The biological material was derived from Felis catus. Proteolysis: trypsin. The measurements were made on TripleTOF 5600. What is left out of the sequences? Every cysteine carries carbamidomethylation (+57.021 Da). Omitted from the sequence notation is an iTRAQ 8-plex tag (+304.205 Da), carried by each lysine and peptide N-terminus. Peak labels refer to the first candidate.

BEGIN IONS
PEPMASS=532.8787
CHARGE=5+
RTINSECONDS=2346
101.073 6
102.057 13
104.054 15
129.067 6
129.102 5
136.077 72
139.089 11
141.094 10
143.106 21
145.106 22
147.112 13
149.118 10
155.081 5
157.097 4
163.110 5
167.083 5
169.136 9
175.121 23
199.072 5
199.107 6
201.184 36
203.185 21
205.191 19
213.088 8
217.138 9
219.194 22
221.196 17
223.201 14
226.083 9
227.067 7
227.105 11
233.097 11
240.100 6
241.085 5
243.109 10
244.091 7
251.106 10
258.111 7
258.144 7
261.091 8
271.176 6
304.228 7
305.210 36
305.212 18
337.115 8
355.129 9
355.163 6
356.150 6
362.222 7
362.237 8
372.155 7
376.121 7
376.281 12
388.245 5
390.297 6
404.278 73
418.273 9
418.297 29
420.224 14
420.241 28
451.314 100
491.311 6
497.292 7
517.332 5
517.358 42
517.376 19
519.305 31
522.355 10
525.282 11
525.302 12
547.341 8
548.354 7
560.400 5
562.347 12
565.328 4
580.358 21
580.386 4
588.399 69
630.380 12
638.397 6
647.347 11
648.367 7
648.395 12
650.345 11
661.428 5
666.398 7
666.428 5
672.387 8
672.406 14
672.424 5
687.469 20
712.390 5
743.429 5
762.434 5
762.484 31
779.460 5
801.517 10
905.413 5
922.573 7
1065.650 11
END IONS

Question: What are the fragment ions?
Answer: 451.314 (y1 +K), 580.358 (y2 +E), 743.429 (y3 +Y), 404.278 (b1 +V), 517.358 (b2 +L), 588.399 (b3 +A), 687.469 (b4 +V), 801.517 (b5 +N), 562.347 (y2-H2O), 376.281 (a1), 560.400 (a3), 104.054 (M immonium), 136.077 (Y immonium), 305.212 (tag ion)

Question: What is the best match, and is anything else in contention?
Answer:
1) VLAVNQENEQLMEDYEK	high, 99%

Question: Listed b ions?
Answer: b1, b2, b3, b4 and b5.

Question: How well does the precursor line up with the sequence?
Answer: The calculated m/z comes out at 532.8798, for an error of -2.0 ppm.

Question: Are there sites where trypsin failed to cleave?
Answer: The peptide contains none.